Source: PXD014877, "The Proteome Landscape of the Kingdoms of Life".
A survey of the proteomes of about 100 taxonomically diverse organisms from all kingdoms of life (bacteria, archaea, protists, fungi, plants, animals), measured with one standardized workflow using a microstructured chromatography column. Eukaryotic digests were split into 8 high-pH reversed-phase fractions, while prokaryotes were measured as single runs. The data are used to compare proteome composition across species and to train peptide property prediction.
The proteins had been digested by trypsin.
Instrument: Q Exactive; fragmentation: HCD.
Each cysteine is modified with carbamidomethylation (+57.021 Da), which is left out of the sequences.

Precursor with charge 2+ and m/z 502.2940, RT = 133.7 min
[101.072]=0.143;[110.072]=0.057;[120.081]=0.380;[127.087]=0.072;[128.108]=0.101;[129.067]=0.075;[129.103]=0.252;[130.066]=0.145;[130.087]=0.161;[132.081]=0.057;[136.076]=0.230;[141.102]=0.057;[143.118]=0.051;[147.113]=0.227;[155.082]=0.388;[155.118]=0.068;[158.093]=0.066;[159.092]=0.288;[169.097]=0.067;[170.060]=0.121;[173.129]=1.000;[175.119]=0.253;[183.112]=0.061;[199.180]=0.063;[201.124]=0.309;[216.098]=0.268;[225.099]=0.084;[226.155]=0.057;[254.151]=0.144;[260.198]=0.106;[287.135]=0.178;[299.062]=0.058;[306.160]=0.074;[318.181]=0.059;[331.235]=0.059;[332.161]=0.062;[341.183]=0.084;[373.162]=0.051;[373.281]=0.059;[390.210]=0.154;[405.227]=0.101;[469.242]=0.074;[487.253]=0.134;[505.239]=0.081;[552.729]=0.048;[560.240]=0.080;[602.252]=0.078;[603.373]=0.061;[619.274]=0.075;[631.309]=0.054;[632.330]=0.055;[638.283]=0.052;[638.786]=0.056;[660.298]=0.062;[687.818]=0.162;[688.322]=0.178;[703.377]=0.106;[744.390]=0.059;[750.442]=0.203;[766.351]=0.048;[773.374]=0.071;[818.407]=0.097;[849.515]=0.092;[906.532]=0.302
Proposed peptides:
1. PGVFTELIK - confident
PTMs: none
Chemical formula: C48H78N10O13
Calculated monoisotopic mass: 1002.5750 Da
Mass error: -1.5 ppm
Observed mass: 1002.573 Da
Stretches of unproven order: T5-E6
Fragment ions:
m/z 120.08: F immonium
m/z 127.09: a2
m/z 129.10: y1-H2O
m/z 130.09: y1-NH3
m/z 147.11: y1
m/z 155.08: b2
m/z 226.16: a3
m/z 254.15: b3
m/z 260.20: y2
m/z 373.28: y3
m/z 603.37: y5
m/z 631.31: b6
m/z 744.39: b7
m/z 750.44: y6
m/z 849.52: y7
m/z 906.53: y8